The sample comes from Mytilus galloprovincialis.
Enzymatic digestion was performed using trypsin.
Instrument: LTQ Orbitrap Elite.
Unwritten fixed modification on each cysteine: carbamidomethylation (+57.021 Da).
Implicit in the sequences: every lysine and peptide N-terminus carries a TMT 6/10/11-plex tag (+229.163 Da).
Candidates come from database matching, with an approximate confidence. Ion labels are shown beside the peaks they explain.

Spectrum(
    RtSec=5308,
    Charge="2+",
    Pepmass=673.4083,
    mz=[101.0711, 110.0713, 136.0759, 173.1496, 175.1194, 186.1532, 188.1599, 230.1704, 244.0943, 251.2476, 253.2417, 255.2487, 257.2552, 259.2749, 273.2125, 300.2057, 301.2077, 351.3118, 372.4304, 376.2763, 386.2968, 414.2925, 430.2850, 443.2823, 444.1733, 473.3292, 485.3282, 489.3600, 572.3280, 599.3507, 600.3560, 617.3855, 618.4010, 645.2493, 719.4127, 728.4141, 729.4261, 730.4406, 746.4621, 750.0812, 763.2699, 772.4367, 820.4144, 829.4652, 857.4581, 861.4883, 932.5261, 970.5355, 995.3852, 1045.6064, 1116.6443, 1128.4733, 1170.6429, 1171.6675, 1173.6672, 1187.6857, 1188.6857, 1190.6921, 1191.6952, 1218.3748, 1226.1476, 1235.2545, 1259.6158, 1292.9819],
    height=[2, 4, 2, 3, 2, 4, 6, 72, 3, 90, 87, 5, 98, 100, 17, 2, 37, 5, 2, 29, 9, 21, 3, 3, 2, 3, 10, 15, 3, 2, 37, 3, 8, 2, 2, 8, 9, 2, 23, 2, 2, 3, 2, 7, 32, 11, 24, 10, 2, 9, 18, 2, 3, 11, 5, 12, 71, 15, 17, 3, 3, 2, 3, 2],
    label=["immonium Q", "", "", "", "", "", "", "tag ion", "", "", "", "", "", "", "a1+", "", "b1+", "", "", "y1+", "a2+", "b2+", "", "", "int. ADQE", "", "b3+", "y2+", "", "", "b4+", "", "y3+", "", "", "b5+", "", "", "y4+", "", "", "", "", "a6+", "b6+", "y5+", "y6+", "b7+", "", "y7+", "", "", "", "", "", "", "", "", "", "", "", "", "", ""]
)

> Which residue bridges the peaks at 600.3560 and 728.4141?
Gap of 128.0581 observed, consistent with residue mass 128.0586 for glutamine (Q).

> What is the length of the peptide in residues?
Peptide length = 8 residues.

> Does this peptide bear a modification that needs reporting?
Negative.

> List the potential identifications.
1. AIADQEIK (0.99)

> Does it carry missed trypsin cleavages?
No missed cleavages.

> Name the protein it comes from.
Beta'-coat protein (MGAL_10B047961, A0A8B6CNW7), residues 329 to 336.